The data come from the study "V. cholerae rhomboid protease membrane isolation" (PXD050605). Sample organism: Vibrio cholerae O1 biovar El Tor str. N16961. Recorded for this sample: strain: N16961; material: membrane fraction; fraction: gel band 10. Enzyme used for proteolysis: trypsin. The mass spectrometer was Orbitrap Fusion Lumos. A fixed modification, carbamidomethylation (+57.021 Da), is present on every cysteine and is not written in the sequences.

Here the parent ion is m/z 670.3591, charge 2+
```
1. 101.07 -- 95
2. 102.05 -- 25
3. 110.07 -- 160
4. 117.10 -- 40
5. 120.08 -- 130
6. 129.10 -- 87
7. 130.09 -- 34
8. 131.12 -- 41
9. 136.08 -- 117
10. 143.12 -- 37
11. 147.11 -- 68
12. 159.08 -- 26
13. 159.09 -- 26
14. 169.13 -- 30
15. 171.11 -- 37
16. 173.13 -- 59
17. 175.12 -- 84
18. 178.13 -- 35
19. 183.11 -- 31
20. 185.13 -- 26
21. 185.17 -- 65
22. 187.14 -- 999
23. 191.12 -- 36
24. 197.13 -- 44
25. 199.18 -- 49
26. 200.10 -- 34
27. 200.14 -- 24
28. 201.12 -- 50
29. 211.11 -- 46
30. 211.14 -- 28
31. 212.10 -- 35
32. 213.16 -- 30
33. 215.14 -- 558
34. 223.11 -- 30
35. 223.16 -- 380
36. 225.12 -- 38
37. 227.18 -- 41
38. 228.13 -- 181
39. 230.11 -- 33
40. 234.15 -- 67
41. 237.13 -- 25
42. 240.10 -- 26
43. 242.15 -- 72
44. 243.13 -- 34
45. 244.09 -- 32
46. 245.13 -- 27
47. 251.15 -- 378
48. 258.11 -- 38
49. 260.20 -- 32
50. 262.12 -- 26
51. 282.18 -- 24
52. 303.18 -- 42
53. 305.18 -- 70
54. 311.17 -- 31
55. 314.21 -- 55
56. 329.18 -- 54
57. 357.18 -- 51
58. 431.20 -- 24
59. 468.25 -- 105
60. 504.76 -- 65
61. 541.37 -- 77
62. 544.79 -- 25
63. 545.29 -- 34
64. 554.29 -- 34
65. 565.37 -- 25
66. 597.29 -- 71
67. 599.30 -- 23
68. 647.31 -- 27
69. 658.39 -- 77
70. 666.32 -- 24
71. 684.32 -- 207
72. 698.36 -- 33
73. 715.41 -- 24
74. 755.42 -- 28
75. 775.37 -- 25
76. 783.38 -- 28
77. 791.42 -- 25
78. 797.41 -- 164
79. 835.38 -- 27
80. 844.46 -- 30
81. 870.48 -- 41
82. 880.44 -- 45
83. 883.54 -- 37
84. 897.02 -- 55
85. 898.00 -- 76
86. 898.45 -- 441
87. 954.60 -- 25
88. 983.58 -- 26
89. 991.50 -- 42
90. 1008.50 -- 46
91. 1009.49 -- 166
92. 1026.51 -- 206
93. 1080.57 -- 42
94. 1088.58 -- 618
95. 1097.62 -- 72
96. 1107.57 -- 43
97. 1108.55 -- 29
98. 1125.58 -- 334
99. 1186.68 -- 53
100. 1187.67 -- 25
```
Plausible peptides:
  TIVQTLSEYASK [99%]
Molecular formula: C59H98N14O21
Backbone bonds with an ion: 10 of 11
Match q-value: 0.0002
Source protein: Flagellar biosynthesis protein FlhA (flhA, Q9KQD1)
Order not shown by the fragments: T1-I2
Peaks accounted for:
* 101.07 = immonium Q
* 102.05 = immonium E
* 129.10 = y(1)-H2O
* 130.09 = y(1)-NH3
* 136.08 = immonium Y
* 147.11 = y(1)
* 159.08 = int. AS
* 173.13 = int. LS-CO
* 183.11 = int. LS-H2O
* 185.17 = int. IV-CO
* 187.14 = a(2)
* 197.13 = b(2)-H2O
* 200.14 = int. VQ-CO
* 201.12 = int. LS
* 212.10 = int. QT-H2O
* 213.16 = int. IV
* 215.14 = b(2)
* 228.13 = int. VQ
* 230.11 = int. QT
* 234.15 = y(2)
* 305.18 = y(3)
* 311.17 = int. VQT-H2O
* 314.21 = b(3)
* 329.18 = int. VQT
* 468.25 = y(4)
* 504.76 = y(9)-H2O++
* 554.29 = y(10)-H2O++
* 597.29 = y(5)
* 684.32 = y(6)
* 797.41 = y(7)
* 880.44 = y(8)-H2O
* 898.45 = y(8)
* 1008.50 = y(9)-H2O
* 1009.49 = y(9)-NH3
* 1026.51 = y(9)
* 1107.57 = y(10)-H2O
* 1108.55 = y(10)-NH3
* 1125.58 = y(10)